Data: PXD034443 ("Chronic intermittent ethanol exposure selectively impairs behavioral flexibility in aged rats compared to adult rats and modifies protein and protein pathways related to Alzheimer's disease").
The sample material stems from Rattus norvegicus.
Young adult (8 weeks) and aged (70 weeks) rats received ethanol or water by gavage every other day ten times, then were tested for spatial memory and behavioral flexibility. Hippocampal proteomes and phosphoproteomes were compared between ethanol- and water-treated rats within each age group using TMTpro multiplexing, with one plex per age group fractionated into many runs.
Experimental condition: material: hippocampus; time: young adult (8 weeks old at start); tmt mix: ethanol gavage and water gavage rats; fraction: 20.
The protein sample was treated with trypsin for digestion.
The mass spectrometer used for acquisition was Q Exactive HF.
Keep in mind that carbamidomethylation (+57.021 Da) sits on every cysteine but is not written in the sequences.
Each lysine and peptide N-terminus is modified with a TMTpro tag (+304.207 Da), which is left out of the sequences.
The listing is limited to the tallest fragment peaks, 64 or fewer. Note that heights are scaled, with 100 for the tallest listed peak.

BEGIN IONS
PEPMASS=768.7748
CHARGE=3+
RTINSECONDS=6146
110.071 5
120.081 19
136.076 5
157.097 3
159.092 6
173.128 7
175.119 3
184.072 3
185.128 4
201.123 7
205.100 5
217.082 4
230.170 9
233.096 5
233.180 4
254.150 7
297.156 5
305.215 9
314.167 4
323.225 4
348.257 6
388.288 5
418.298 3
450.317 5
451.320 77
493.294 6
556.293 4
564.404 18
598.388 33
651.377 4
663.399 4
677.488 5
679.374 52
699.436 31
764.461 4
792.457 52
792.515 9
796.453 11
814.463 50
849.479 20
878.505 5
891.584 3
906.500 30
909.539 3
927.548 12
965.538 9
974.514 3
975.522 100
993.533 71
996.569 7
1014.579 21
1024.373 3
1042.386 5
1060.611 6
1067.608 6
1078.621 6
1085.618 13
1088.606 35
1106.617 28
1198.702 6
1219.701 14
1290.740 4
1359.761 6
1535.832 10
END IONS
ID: STWIGGSILASLDTFK - 0.99
Error: +0.1 ppm | Intensity explained: 84% | Bonds covered: 14 of 15 | Observed mass: 2303.303 Da | Order taken from the database: S1-T2
Peak assignments: immonium F = 120.081, immonium W = 159.092, int(SI-CO) = 173.128, int(LA) = 185.128, int(SI) = 201.123, int(DT) = 217.082, tag ion = 305.215, y1 = 451.320, b2 = 493.294, y2 = 598.388, a3 = 651.377, b3 = 679.374, y3 = 699.436, a4 = 764.461, b4 = 792.457, y4-H2O = 796.453, y4 = 814.463, b5 = 849.479, a6 = 878.505, b6 = 906.500, y5-H2O = 909.539, y5 = 927.548, a7 = 965.538, b7-H2O = 975.522, b7 = 993.533, y6-H2O = 996.569, y6 = 1014.579, y7-H2O = 1067.608, a8 = 1078.621, y7 = 1085.618, b8-H2O = 1088.606, b8 = 1106.617, y8 = 1198.702, b9 = 1219.701, b10 = 1290.740, b11-H2O = 1359.761